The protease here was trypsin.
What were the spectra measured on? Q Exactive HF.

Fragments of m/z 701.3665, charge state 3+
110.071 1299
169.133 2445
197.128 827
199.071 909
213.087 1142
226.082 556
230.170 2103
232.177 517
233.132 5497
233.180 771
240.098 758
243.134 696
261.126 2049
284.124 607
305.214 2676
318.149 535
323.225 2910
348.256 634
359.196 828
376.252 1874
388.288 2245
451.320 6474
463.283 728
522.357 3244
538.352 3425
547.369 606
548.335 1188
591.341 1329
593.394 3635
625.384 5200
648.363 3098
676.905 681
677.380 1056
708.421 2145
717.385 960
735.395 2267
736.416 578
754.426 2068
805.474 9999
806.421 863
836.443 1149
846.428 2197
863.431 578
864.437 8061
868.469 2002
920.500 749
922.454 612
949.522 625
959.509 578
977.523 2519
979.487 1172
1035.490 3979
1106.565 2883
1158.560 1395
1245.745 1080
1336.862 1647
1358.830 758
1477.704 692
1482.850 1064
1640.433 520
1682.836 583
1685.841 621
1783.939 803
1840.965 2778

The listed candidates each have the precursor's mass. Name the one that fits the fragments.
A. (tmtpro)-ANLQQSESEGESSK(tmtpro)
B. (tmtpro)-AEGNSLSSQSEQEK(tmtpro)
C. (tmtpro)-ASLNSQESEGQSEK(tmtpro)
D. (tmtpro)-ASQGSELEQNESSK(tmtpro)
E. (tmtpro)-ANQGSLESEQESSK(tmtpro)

D ((tmtpro)-ASQGSELEQNESSK(tmtpro)). b and y ion matches: 6 for A, 3 for B, 3 for C, 14 for D and 6 for E.

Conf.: 0.99
Peaks accounted for:
internal EL	243.134
whole tag	305.214
a1+	348.256
b1+	376.252
y1+	451.320
b2+	463.283
y2+	538.352
b3+	591.341
y3+	625.384
b4+	648.363
b5-H2O+	717.385
b5+	735.395
y4-H2O+	736.416
y4+	754.426
a6+	836.443
b6-H2O+	846.428
b6+	864.437
y5+	868.469
a7+	949.522
b7-H2O+	959.509
b7+	977.523
b8+	1106.565
b11+	1477.704